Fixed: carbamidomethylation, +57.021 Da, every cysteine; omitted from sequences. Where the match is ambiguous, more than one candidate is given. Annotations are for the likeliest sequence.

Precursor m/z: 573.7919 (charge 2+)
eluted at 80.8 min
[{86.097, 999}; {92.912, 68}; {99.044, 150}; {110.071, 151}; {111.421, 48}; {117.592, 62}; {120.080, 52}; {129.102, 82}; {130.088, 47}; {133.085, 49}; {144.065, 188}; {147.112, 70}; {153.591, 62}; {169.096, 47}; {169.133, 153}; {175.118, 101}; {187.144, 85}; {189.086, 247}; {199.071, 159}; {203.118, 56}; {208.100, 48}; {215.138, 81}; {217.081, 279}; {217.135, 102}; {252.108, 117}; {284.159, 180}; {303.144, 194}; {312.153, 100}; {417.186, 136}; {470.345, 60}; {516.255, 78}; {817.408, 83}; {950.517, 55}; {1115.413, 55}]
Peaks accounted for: y2 (303.144) | y3 (417.186) | y4 (516.255) | b2 (217.081) | b2-H2O (199.071) | b3-H2O (312.153) | a2 (189.086) | int(TL-CO) (187.144) | int(TL) (215.138) | int(NH) (252.108) | imm L/I (86.097) | imm H (110.071) | imm F (120.080)
Candidate sequences:
1. DTLSTLVNHF (confident, 99%)
Molecular formula: C51H79N13O17 | Calculated mass: 1145.5717 Da | Precursor error: -2.1 ppm | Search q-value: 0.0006 | Protein: Acetyl-coenzyme A carboxylase carboxyl transferase subunit beta (accD, A0A0K2GA92) | Protein's organism: Nitrospira moscoviensis | Precursor neutral mass: 1145.569 Da

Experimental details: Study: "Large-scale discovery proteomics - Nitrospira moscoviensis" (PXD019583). Sampled organism(s): Nitrospira moscoviensis. The sample: run type: fraction series; strain: M-1; genome: NZ_CP011801.1; material: cells; medium: NOB mineral salts medium with nitrite; setting: membrane bioreactor, steady state; extract: soluble protein fraction, high pH reversed-phase fractionated; fraction: high pH fraction 5. Enzyme: trypsin. Note that the instrument was Q Exactive.